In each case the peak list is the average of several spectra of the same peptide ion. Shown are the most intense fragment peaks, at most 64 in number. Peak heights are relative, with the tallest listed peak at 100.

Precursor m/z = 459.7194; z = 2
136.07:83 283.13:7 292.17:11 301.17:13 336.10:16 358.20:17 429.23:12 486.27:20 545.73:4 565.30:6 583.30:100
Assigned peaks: 301.17 = y3 +PGK, 358.20 = y4 +G, 429.23 = y5 +A, 486.27 = y6 +G, 583.30 = y7 +P, 292.17 = y7(2+), 336.10 = b3 +DGY, 283.13 = y3-H2O, 565.30 = y7-H2O, 136.07 = immonium Y
Putative peptide: DGYPGAGPGK
How sure: 99%
Molecular formula: C40H59N11O14 | Calculated mass: 917.4243 Da | Intensity explained: 99% | From protein: Disks large-associated protein 3 (Dlgap3, P97838) | Location: 340-349 | Taxon: Rattus norvegicus | Stretches of unproven order: D1-Y3, P8-K10

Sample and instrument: The sample originates from Rattus norvegicus. The method of fragmentation was CID. The fragment scans are low resolution (about ±0.5 m/z).